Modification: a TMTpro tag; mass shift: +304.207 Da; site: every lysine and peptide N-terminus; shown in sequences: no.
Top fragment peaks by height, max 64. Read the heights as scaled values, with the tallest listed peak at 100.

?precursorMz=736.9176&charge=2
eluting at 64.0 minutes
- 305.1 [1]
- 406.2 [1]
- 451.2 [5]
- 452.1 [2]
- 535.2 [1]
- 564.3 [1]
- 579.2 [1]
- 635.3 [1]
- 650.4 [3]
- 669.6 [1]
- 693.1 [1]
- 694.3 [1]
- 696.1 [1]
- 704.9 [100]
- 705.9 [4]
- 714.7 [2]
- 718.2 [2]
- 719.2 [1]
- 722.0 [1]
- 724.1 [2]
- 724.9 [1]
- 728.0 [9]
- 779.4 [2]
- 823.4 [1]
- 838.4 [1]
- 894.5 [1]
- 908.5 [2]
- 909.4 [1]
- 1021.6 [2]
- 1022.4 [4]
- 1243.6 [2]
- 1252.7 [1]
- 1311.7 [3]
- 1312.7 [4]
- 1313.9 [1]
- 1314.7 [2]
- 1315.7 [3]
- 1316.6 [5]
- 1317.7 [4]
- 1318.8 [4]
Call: M(ox)LEEAQK (probable)
Modifications: oxidation on M1 | Formula: C51[13C]14H111N11[15N]4O20S | Precursor mass error: +0.3 ppm | Protein match: Lymphocyte-specific helicase (Hells, Q60848) | Location: 32-38 | Measured neutral mass: 1471.821 Da
Explained peaks: 451.2 y1+ | 650.4 y3+ | 823.4 b4+ | 1022.4 b6+ | 728.0 precursor-H2O++

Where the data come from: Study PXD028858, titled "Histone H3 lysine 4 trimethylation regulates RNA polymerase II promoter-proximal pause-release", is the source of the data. The sample comes from Mus musculus. The sample: strain: E14 embryonic stem cells, DPY30-mAID; material: cells; extract: immunoprecipitate; mixed conditions: vehicle (DMSO) 0 h and auxin 8 h; anti-RNA polymerase II and IgG control pull-downs. Proteolysis: trypsin. Instrument and fragmentation method: Orbitrap Fusion Lumos, CID. Fragment masses are of low resolution, good to about 0.5 m/z.